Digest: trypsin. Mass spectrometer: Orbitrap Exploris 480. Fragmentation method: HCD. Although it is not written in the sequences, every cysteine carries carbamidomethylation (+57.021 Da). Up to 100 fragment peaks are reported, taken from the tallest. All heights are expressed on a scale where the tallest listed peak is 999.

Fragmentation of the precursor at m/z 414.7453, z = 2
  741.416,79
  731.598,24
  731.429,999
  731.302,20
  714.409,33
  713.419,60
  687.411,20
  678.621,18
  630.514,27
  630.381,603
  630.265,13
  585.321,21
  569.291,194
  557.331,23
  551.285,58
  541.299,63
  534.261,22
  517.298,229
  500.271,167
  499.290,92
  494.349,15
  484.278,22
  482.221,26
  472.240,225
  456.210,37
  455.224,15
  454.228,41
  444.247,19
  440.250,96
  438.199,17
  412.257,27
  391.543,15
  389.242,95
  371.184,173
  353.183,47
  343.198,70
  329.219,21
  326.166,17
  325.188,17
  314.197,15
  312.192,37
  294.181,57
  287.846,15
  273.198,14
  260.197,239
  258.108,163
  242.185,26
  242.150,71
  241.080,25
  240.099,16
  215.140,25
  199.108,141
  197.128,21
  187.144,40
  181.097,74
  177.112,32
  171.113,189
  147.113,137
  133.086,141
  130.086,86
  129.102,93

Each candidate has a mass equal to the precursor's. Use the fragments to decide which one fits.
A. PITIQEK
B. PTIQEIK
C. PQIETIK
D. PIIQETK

B, sequence PTIQEIK. Compare the matched b and y ions: 4 for A, 10 for B, 4 for C and 2 for D.

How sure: very strong
Assignments:
* 129.102 = y1-H2O
* 130.086 = y1-NH3
* 147.113 = y1
* 171.113 = a2
* 181.097 = b2-H2O
* 187.144 = internal-TI-CO
* 197.128 = internal-TI-H2O
* 199.108 = b2
* 215.140 = internal-TI
* 240.099 = internal-QE-H2O
* 242.150 = internal-IQ
* 242.185 = y2-H2O
* 258.108 = internal-QE
* 260.197 = y2
* 294.181 = b3-H2O
* 312.192 = b3
* 325.188 = internal-TIQ-H2O
* 343.198 = internal-TIQ
* 389.242 = y3
* 412.257 = a4
* 440.250 = b4
* 472.240 = internal-TIQE
* 484.278 = internal-IQEI
* 499.290 = y4-H2O
* 500.271 = y4-NH3
* 517.298 = y4
* 541.299 = a5
* 551.285 = b5-H2O
* 569.291 = b5
* 630.381 = y5
* 713.419 = y6-H2O
* 714.409 = y6-NH3
* 731.429 = y6